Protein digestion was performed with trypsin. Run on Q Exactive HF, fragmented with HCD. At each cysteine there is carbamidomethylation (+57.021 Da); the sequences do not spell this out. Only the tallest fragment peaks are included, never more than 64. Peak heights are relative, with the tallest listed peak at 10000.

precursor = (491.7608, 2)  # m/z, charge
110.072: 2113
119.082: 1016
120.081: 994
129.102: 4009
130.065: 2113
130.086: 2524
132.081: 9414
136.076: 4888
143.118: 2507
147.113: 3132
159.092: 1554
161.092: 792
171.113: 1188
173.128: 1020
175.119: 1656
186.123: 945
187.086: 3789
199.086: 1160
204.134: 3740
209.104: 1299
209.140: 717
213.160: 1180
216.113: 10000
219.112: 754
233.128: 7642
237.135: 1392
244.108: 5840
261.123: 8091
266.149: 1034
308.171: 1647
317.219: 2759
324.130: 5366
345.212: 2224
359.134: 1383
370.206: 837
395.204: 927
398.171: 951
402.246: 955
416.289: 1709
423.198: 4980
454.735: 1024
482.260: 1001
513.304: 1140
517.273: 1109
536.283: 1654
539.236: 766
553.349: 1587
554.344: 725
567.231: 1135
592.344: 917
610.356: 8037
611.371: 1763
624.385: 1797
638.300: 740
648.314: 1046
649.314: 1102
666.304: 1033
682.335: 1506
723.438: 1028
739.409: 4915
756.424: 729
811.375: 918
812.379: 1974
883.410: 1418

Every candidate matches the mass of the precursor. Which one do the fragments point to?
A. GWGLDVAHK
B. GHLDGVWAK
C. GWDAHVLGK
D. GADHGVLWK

C = GWDAHVLGK. The b and y ion matches total 4 for A, 3 for B, 12 for C and 1 for D.

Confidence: 99%
Annotation:
- 216.11: a2
- 244.11: b2
- 324.13: int DAH
- 423.20: int DAHV
- 739.41: y7
- 129.10: y1-H2O
- 204.13: y2
- 147.11: y1
- 317.22: y3
- 130.09: y1-NH3
- 110.07: immonium H
- 624.39: y6
- 416.29: y4
- 308.17: int AHV
- 553.35: y5
- 159.09: immonium W
- 359.13: b3
- 567.23: b5
- 666.30: b6
- 454.74: y8-NH3 2+
- 186.12: y2-H2O
- 370.21: y7 2+
- 539.24: a5